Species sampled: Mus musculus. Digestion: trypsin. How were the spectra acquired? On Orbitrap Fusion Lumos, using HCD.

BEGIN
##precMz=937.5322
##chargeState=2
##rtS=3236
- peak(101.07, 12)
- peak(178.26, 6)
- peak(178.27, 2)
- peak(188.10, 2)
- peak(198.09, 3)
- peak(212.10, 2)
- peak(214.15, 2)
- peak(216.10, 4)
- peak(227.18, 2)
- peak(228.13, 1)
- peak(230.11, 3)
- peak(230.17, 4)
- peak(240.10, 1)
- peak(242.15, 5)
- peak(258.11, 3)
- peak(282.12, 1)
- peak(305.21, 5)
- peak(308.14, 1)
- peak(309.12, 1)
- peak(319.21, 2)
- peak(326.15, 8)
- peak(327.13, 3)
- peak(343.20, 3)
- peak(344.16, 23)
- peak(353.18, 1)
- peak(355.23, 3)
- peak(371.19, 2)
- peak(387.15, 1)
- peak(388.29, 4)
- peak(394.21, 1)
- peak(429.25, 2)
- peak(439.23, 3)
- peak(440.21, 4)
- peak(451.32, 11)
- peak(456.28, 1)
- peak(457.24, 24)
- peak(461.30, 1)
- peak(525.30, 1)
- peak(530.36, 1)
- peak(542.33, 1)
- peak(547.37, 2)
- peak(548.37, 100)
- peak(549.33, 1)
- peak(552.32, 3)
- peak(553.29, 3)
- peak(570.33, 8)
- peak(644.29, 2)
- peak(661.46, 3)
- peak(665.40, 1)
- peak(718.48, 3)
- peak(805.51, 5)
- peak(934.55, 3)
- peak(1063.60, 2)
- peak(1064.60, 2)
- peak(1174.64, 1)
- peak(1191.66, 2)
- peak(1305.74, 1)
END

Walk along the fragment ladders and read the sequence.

The precursor is at m/z 937.5322, its charge is 2+, and its neutral mass is 1873.050 Da.

From the C-terminus, the y series, with water plus one proton (19.018) as its origin:
y1 451.32: +432.30 = K(+304.21)
y2 548.37: +97.05 = P
y3 661.46: +113.09 = L/I
y4 718.48: +57.02 = G
y5 805.51: +87.03 = S
y6 934.55: +129.04 = E
y7 1063.60: +129.05 = E
y8 1191.66: +128.06 = Q
Difference between MH+ and the last y ion: 682.40 = an unresolved gap

Starting from a proton (1.007), the b series reads from the N-terminus:
b2 216.10: +215.09 = a gap that could be N + T, or Q + S
b3 344.16: +128.06 = Q
b4 457.24: +113.08 = L/I
b5 570.33: +113.09 = L/I

Between the cleavages of b 570.33 and y 1191.66, by the precursor mass: 113.07 = L/I

Combined: <gap 215.09>QLLLQEESGLPK(+304.21). These steps give only the mass of each gap. Leu and Ile weigh the same, so both are written L.

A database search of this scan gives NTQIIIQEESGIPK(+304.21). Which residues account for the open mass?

- NT: calculated 215.091, observed 215.09
Peptide mass: 1873.048 Da (calculated).

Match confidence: secure
Labelled peaks: {"Imm-Q": 101.07, "a2": 188.10, "b2-H2O": 198.09, "internal-TQ-H2O": 212.10, "internal-QI-CO": 214.15, "b2": 216.10, "internal-II": 227.18, "internal-TQ": 230.11, "internal-QE-H2O": 240.10, "internal-QI": 242.15, "internal-QE": 258.11, "intact tag": 305.21, "b3-H2O": 326.15, "b3-NH3": 327.13, "internal-TQI": 343.20, "b3": 344.16, "internal-IQE-H2O": 353.18, "internal-QII": 355.23, "internal-IQE": 371.19, "internal-QEE": 387.15, "a4": 429.25, "b4-H2O": 439.23, "b4-NH3": 440.21, "y1": 451.32, "internal-TQII": 456.28, "b4": 457.24, "y2-H2O": 530.36, "a5": 542.33, "y2": 548.37, "b5-H2O": 552.32, "b5-NH3": 553.29, "b5": 570.33, "y3": 661.46, "b6-H2O": 665.40, "y4": 718.48, "y5": 805.51, "y6": 934.55, "y7": 1063.60, "y8": 1191.66}